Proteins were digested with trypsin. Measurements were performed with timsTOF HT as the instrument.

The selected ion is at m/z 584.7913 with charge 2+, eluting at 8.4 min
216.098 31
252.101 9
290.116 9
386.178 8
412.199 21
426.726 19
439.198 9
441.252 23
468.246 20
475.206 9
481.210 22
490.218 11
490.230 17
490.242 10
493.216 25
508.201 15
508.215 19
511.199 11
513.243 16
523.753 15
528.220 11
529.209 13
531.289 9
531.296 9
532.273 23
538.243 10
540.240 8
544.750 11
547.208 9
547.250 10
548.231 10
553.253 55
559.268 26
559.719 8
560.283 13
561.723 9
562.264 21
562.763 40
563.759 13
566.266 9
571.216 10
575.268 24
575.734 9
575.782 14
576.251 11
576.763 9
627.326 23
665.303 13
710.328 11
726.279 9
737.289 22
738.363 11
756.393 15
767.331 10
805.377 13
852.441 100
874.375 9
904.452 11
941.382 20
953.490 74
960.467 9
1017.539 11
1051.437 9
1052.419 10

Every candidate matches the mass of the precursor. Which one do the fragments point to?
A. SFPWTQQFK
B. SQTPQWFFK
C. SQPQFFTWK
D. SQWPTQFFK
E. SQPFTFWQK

B, that is, SQTPQWFFK.

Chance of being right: 0.95
Ions assigned: 441.252 y3 +FFK, 627.326 y4 +W, 852.441 y6 +PQ, 426.726 y6^2+, 953.490 y7 +T, 216.098 b2 +SQ, 738.363 y5-NH3, 468.246 y7-H2O^2+, 532.273 y8-H2O^2+, 710.328 b6-H2O, 575.782 precursor-H2O^2+, 412.199 internal-PQW, 513.243 internal-TPQW, 559.268 internal-PQWF